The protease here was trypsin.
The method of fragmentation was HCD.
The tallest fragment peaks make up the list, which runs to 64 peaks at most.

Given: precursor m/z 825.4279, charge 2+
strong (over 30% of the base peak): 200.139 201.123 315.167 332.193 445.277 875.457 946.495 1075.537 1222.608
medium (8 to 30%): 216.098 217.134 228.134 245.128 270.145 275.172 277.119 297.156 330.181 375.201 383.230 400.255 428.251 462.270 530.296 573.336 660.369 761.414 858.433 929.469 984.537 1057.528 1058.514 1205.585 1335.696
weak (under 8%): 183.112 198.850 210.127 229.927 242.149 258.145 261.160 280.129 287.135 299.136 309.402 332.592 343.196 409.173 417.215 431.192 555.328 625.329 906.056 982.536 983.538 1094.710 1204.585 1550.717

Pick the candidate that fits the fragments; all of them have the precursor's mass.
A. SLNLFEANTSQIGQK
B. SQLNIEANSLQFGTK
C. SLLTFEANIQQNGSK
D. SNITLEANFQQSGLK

A: SLNLFEANTSQIGQK.

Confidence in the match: confident, 99%
Peaks accounted for: 183.112 -> b2-H2O, 200.139 -> internal LN-CO, 201.123 -> b2, 216.098 -> internal NT, 228.134 -> internal LN, 242.149 -> internal QI, 258.145 -> y2-NH3, 261.160 -> internal LF, 275.172 -> y2, 277.119 -> internal FE, 287.135 -> internal ANT, 297.156 -> b3-H2O, 315.167 -> b3, 332.193 -> y3, 375.201 -> internal NLF, 400.255 -> a4, 428.251 -> b4, 431.192 -> internal NTSQ, 445.277 -> y4, 573.336 -> y5, 660.369 -> y6, 761.414 -> y7, 858.433 -> y8-NH3, 875.457 -> y8, 929.469 -> y9-NH3, 946.495 -> y9, 1057.528 -> y10-H2O, 1058.514 -> y10-NH3, 1075.537 -> y10, 1205.585 -> b11, 1222.608 -> y11, 1335.696 -> y12